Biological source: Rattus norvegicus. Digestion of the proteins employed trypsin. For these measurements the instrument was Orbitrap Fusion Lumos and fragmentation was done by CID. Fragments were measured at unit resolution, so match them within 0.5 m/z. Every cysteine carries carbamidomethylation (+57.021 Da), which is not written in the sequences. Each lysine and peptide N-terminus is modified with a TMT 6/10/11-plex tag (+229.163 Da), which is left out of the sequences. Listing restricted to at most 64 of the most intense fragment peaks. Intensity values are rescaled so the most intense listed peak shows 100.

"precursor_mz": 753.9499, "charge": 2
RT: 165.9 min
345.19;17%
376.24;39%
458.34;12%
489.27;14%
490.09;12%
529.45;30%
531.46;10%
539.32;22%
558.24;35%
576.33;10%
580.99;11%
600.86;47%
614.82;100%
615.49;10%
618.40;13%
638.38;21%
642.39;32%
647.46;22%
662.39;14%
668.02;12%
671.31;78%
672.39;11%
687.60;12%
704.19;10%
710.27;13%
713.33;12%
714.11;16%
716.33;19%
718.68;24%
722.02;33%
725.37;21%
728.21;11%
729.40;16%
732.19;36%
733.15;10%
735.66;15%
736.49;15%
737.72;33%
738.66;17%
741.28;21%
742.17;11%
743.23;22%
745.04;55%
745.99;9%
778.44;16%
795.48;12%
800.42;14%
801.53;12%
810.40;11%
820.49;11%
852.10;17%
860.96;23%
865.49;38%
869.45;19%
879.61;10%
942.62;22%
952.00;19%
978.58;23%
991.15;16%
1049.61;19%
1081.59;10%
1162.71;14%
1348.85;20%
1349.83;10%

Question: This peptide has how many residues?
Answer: 10 residues in total.

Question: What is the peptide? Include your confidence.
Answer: DLALSMGTIK
Confidence: 99%

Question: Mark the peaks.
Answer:
* 345.19 = b1
* 376.24 = y1
* 458.34 = b2
* 489.27 = y2
* 529.45 = b3
* 642.39 = b4
* 647.46 = y4
* 729.40 = b5
* 745.04 = prec-H2O 2+
* 778.44 = y5
* 865.49 = y6
* 978.58 = y7
* 1049.61 = y8
* 1162.71 = y9

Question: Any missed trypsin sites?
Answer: Missed cleavages: none.

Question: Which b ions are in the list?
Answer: b1, b2, b3, b4 and b5.